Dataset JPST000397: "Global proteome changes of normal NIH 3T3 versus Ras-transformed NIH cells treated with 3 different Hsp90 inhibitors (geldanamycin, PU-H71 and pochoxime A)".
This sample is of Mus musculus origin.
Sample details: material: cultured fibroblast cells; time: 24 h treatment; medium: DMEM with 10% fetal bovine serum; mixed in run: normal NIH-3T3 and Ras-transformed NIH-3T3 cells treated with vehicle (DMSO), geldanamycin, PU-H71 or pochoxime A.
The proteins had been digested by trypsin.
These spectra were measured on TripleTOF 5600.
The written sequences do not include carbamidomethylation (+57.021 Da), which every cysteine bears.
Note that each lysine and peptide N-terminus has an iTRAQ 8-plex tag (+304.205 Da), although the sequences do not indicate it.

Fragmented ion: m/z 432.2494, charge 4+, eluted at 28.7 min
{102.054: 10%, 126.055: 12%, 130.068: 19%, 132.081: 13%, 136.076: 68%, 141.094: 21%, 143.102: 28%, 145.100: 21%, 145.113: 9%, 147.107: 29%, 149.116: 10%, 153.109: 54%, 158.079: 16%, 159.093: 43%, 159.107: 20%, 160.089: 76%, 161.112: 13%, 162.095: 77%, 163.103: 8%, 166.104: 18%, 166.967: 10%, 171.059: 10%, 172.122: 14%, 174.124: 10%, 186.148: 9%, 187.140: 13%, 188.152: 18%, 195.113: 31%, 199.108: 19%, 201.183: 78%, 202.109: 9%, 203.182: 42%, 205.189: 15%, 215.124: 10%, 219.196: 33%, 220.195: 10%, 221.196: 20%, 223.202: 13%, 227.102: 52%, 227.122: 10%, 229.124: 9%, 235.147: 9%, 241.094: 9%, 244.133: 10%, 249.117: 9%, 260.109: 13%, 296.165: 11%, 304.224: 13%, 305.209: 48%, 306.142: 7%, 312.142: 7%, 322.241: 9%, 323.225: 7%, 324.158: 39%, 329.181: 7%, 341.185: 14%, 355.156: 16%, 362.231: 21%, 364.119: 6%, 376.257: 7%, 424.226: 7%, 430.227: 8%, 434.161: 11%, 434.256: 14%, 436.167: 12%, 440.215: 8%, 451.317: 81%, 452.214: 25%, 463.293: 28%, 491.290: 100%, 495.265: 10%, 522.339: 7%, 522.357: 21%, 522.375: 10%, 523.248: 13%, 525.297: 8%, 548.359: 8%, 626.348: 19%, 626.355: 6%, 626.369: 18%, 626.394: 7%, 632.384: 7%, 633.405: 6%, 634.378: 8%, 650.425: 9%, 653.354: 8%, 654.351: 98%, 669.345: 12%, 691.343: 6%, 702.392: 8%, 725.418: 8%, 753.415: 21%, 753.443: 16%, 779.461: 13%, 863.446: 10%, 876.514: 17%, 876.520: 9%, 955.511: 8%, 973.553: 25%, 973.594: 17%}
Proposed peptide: WYVPPEQAK
Reliability: firm, 99%
Calculated monoisotopic mass: 1724.9711 Da; Matched intensity: 29%; Backbone bonds with an ion: 8 of 8; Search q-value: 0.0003
Peak identities: 491.290 [b(1)], 654.351 [b(2)], 451.317 [y(1)], 136.076 [Y immonium], 159.093 [W immonium], 463.293 [a(1)], 452.214 [internal PPEQ], 973.553 [y(6)], 522.357 [y(2)], 753.415 [b(3)], 876.514 [y(5)], 523.248 [internal PPEQA], 779.461 [y(4)], 102.054 [E immonium], 650.425 [y(3)], 725.418 [a(3)], 626.355 [a(2)]